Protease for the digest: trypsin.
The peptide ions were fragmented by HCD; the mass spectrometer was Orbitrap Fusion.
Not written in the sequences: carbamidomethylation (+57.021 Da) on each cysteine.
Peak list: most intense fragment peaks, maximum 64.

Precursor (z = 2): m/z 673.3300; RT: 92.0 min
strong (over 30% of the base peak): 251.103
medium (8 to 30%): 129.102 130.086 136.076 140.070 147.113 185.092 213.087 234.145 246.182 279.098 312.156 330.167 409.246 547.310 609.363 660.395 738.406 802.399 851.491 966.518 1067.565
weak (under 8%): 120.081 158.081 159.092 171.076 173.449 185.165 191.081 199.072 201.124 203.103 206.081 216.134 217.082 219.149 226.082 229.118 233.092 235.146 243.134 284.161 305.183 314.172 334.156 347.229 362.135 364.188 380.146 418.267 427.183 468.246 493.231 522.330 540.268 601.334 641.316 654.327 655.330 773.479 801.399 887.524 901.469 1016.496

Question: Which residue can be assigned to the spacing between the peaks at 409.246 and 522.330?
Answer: They sit 113.084 apart, and that matches leucine or isoleucine (L/I) (residue mass 113.084).

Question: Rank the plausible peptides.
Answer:
1. DYTDLESLYVK [99%]

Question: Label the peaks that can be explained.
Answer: 129.102 [y1-H2O] | 130.086 [y1-NH3] | 136.076 [imm(Y)] | 147.113 [y1] | 199.072 [internal TD-H2O] | 201.124 [internal SL] | 217.082 [internal TD] | 229.118 [internal DL] | 243.134 [internal LE] | 246.182 [y2] | 251.103 [a2] | 279.098 [b2] | 305.183 [y5^2] | 312.156 [internal TDL-H2O] | 330.167 [internal TDL] | 362.135 [b3-H2O] | 364.188 [internal SLY] | 380.146 [b3] | 409.246 [y3] | 493.231 [internal YTDL] | 522.330 [y4] | 609.363 [y5] | 738.406 [y6] | 851.491 [y7] | 966.518 [y8] | 1067.565 [y9]
Likely also present: ENTDNLIEALSK (2+), giving 234.145 [y2] | 347.229 [y3] | 418.267 [y4] | 547.310 [y5] | 660.395 [y6] | 773.479 [y7] | 887.524 [y8]